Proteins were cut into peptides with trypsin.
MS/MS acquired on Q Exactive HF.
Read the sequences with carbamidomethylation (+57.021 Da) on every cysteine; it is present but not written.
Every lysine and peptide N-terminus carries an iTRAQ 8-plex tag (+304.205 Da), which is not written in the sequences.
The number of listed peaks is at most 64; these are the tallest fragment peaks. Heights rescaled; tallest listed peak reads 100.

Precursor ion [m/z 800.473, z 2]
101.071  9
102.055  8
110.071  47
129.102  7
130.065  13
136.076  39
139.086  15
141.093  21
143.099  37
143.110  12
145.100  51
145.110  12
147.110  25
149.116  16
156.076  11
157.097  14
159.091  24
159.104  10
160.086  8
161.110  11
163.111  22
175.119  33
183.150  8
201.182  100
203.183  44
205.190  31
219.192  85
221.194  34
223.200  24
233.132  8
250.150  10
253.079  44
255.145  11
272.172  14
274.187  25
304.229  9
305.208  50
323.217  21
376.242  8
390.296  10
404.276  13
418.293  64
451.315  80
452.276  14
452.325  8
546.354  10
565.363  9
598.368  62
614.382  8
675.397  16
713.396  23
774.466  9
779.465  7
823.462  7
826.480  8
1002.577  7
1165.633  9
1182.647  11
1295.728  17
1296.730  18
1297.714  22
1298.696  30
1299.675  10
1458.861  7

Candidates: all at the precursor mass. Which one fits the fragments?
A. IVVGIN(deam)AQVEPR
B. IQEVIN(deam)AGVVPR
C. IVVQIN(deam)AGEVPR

IQEVIN(deam)AGVVPR, labeled B. How many b and y ions match? 4 for A, 11 for B and 4 for C.

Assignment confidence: 99%
Annotation: 101.07 = imm. Q, 102.06 = imm. E, 175.12 = y1, 255.15 = y2-17, 272.17 = y2, 418.29 = b1, 546.35 = b2, 598.37 = y6, 675.40 = b3, 713.40 = y7, 774.47 = b4, 826.48 = y8, 1002.58 = b6, 1182.65 = y11